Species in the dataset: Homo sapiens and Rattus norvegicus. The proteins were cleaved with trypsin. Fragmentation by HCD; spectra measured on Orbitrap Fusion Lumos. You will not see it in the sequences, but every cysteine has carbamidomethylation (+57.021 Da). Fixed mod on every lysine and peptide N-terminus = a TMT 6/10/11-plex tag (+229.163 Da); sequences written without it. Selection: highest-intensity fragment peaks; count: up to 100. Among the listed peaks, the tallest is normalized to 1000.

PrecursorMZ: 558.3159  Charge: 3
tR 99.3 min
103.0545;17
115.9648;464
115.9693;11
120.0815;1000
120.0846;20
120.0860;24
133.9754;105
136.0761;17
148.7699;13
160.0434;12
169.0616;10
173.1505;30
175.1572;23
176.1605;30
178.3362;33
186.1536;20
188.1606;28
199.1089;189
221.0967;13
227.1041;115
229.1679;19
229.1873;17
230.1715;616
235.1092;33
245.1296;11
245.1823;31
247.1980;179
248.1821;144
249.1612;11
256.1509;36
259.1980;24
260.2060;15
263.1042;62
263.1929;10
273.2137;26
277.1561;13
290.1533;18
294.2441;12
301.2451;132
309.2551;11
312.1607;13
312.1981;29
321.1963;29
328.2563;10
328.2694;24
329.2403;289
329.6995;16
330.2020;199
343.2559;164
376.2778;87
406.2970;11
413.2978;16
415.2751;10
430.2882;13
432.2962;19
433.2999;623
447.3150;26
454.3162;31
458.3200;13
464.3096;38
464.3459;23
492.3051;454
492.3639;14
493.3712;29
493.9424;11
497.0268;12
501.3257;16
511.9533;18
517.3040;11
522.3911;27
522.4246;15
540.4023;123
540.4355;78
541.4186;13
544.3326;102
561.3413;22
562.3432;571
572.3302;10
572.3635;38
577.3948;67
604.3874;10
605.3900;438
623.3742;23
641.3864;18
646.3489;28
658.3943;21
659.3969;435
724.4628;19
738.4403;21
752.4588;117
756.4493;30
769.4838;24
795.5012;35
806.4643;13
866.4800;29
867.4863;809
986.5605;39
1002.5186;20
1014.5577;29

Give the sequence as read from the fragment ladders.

From precursor m/z 558.3159 and charge 3+, the neutral mass comes to 1671.926 Da.

Reading the y ions from the C-terminus, with water plus a proton (19.018) as the start:
y1 376.2778: +357.2600 = K(+229.16)
y2 433.2999: +57.0221 = G
y3 562.3432: +129.0433 = E
y4 659.3969: +97.0537 = P
y5 806.4643: +147.0674 = F
How far from the last y ion to MH+? 866.47 = a stretch of undetermined residues

b ions read from the N-terminal end; the starting point is a proton (1.007):
b1 329.2403: +328.2330 = V with the terminal +229.16
b2 492.3051: +163.0648 = Y
b3 605.3900: +113.0849 = L/I
b4 752.4588: +147.0688 = F
b5 867.4863: +115.0275 = D
b6 1014.5577: +147.0714 = F

Calculated mass 1671.928 Da; matched peptide VYLFDFPEGK. The masses do not tell L from I, so that choice is not read from the ladders.

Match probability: 99%
Matched peaks:
120.0815 → immonium F
867.4863 → b5
433.2999 → y2
230.1715 → tag ion
562.3432 → y3
492.3051 → b2
605.3900 → b3
659.3969 → y4
329.2403 → b1
330.2020 → y4^2
199.1089 → internal PE-CO
301.2451 → a1
752.4588 → b4
227.1041 → internal PE
544.3326 → y3-H2O
376.2778 → y1
577.3948 → a3
263.1042 → internal FD
986.5605 → a6
464.3096 → a2
235.1092 → internal FD-CO
1014.5577 → b6
321.1963 → y4-H2O^2
724.4628 → a4
641.3864 → y4-H2O
136.0761 → immonium Y
277.1561 → internal YL
806.4643 → y5
245.1296 → internal FP
249.1612 → internal YL-CO